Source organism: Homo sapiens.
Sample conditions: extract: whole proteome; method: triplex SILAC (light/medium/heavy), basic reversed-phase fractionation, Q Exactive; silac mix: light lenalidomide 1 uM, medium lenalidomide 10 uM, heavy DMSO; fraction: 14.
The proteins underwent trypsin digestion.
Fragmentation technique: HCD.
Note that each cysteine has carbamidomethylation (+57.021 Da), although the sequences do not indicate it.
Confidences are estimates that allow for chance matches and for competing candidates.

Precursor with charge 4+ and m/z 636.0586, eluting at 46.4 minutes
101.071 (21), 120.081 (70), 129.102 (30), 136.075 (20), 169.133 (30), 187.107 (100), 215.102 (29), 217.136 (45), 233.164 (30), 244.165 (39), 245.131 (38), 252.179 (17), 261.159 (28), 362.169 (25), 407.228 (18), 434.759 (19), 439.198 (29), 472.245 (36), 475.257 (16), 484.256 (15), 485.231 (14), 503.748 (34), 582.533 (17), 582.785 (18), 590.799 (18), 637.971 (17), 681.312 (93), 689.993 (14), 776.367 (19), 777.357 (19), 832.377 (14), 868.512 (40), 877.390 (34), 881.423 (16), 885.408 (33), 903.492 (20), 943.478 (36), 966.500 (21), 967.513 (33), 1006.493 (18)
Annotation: [(244.165, "y2+ +PK"), (407.228, "y3+ +Y"), (877.390, "y7+"), (439.198, "y7++"), (681.312, "y12++"), (776.367, "y20+++"), (582.533, "y20++++"), (215.102, "b2+ +DV"), (362.169, "b3+ +F"), (475.257, "b4+ +L"), (590.799, "b10++"), (129.102, "y1-H2O+"), (187.107, "a2+"), (233.164, "internal FL-CO"), (261.159, "internal FL"), (485.231, "internal PGSKD"), (120.081, "imm(F)"), (136.075, "imm(Y)"), (582.785, "y20++++ isotope")]
Suggested sequence: DVFLVKEHPDPGSKDPEEDYPK
Assignment confidence: good
Close rivals: none found
Modifications: none | Calculated mass: 2540.2071 Da | Matched intensity: 55% | Bonds covered: 7 of 21 | Source protein: Set1/Ash2 histone methyltransferase complex subunit ASH2 (ASH2L, Q9UBL3) | Protein positions: 232-253 | Taxon: Homo sapiens | Neutral mass: 2540.205 Da | Order taken from the database: D1-V2, V5-D10, P11-D15, P16-D19, P21-K22